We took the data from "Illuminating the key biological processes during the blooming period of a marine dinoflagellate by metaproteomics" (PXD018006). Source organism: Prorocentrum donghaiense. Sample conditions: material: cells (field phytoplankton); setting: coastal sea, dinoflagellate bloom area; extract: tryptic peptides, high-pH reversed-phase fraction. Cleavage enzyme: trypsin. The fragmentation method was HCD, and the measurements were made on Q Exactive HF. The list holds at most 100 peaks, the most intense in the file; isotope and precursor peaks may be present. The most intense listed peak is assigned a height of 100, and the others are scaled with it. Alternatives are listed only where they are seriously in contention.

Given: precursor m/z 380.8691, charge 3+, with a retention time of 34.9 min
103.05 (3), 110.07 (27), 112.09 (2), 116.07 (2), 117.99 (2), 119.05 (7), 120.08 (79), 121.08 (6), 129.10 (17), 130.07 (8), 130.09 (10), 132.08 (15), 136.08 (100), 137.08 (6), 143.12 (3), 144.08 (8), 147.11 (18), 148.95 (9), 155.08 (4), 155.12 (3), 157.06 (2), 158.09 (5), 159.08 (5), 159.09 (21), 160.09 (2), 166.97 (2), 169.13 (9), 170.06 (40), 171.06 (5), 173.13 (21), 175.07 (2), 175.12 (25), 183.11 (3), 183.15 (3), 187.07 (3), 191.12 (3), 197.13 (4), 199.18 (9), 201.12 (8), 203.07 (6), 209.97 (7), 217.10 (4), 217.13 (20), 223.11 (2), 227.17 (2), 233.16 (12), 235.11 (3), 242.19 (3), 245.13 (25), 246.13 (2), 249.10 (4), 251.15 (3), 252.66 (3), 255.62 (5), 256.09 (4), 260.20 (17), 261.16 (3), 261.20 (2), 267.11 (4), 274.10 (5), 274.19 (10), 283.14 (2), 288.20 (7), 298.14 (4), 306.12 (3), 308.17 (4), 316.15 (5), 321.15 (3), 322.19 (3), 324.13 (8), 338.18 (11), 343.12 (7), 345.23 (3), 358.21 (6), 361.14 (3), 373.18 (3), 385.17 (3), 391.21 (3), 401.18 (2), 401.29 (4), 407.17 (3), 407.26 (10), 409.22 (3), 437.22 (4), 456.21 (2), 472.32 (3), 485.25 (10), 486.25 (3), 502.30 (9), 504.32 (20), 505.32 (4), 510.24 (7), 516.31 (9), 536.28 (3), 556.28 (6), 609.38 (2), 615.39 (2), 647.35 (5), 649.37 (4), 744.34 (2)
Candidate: LSDASYPFLK 99%
Modified residues: none | Elemental formula: C54H81N11O16 | Calculated mass: 1139.5863 Da | Precursor mass error: -0.7 ppm | Explained intensity: 42% | Protein: Peridinin-chlorophyll a-binding protein (PCP, A0A2U8YM09) | Position in protein: 226-235 | Measured neutral mass: 1139.585 Da | Residues the ladder does not order: L1-S2, A4-Y6
Annotation: 120.08 is imm F, 121.08 is imm F 13C, 129.10 is y1-H2O, 130.09 is y1-NH3, 136.08 is imm Y, 137.08 is imm Y 13C, 147.11 is y1, 173.13 is a2, 183.11 is b2-H2O, 201.12 is b2, 242.19 is y2-H2O, 252.66 is y4^2, 256.09 is int SDA-H2O, 260.20 is y2, 261.20 is y2 13C, 274.10 is int SDA, 298.14 is b3-H2O, 316.15 is b3, 358.21 is int PFL, 361.14 is int SDAS, 407.26 is y3, 456.21 is b5-H2O, 504.32 is y4, 505.32 is y4 13C